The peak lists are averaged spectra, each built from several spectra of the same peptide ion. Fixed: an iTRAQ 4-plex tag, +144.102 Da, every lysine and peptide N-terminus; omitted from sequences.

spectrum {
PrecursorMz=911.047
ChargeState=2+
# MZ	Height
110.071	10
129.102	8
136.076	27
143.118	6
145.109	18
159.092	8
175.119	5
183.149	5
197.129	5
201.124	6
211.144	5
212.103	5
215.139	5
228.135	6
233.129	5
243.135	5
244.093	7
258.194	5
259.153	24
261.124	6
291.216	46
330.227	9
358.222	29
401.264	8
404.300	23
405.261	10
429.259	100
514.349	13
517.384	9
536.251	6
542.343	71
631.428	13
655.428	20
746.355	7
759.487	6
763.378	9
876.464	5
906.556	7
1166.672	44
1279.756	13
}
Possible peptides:
1. NVAILPYFQNLLK (0.99)
Modifications: only the fixed ones; Molecular formula: C82[13C]6H141N19[15N]2O20; Calculated mass: 1820.0804 Da; Backbone bonds with an ion: 11 of 12; Stretches of unproven order: P6-Y7
Labelled peaks: 429.26 b_3; 542.34 b_4; 291.22 y_1; 1166.67 y_8; 358.22 b_2; 136.08 immonium Y; 259.15 b_1; 404.30 y_2; 655.43 b_5; 145.11 cleaved tag; 631.43 y_4; 1279.76 y_9; 514.35 a_4; 763.38 internal-PYFQNL; 330.23 a_2; 517.38 y_3; 401.26 a_3; 906.56 y_6; 261.12 internal-PY; 759.49 y_5; 228.14 internal-NL; 536.25 internal-PYFQ; 183.15 internal-LP-CO; 233.13 internal-PY-CO; 211.14 internal-LP

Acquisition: Species sampled: Plasmodium falciparum. Precursors were fragmented using HCD.